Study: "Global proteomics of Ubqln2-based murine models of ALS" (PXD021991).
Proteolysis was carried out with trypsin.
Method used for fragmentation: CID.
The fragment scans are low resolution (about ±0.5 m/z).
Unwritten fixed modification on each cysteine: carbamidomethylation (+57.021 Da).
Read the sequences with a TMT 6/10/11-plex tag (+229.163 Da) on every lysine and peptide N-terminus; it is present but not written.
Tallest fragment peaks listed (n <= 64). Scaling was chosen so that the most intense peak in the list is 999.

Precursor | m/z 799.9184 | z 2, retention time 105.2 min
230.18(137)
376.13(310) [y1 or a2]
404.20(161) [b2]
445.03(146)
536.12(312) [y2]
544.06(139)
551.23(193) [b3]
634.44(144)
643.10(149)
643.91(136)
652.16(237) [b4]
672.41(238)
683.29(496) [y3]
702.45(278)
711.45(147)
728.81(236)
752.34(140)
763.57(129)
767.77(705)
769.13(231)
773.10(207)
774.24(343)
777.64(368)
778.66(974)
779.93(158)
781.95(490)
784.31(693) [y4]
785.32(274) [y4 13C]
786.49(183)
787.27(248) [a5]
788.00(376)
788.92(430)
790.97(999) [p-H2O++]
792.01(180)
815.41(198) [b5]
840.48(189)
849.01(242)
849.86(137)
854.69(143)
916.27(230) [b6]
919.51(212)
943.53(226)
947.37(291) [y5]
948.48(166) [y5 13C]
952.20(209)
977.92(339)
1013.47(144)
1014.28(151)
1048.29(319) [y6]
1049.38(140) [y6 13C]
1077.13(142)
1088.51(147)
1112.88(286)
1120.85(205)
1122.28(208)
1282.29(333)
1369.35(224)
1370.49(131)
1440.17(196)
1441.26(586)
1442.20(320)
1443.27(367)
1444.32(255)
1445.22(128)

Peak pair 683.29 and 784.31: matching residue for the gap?
The match is threonine (T): gap 101.02, residue mass 101.05.

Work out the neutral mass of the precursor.
(m/z − 1.00728) × 2 = 1597.822 Da.

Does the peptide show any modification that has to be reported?
Nope.

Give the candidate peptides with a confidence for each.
{"SSFTYTFCK": 0.99}

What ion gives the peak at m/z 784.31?
The m/z 784.31 peak is y4, meaning the last 4 residues (TFCK), charge 1+.

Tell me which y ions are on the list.
y2, y3, y4, y5 and y6.

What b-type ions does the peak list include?
b2, b3, b4, b5 and b6.

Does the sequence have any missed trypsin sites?
It has none.